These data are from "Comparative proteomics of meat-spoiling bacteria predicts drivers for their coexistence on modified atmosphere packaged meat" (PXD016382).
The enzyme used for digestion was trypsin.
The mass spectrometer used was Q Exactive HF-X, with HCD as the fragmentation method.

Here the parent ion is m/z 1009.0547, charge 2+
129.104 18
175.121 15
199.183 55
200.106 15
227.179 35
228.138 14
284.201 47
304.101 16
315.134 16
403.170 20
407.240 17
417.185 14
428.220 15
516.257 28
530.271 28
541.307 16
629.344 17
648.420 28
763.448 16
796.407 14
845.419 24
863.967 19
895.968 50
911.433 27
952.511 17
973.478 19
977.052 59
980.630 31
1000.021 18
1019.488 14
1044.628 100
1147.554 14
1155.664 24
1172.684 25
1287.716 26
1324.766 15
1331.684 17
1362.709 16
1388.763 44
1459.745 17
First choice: IIGMDVTDQPALDKLM[Oxidation]IK (99%)
Theoretical neutral mass: 2016.0635 Da
Precursor error: +15.5 ppm
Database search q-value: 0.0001
Protein: Enolase (eno, A0A1D2K5L8)
Position in protein: 79-96
Observed mass: 2016.095 Da
Stretches of unproven order: M4-D5, P10-L12, K14-L15, M16-K18
Labelled peaks:
407.24 → y3
648.42 → y5
763.45 → y6
1044.63 → y9
1172.68 → y10
1287.72 → y11
1388.76 → y12
895.97 → y16(2+)
952.51 → y17(2+)
227.18 → b2
284.20 → b3
530.27 → b5
629.34 → b6
845.42 → b8
973.48 → b9
129.10 → y1-H2O
980.63 → y9-CH4SO
1155.66 → y10-NH3
1324.77 → y12-CH4SO
863.97 → y16-CH4SO(2+)
199.18 → a2
977.05 → parent-CH4SO(2+)
304.10 → int. GMD
403.17 → int. GMDV
417.19 → int. IGMD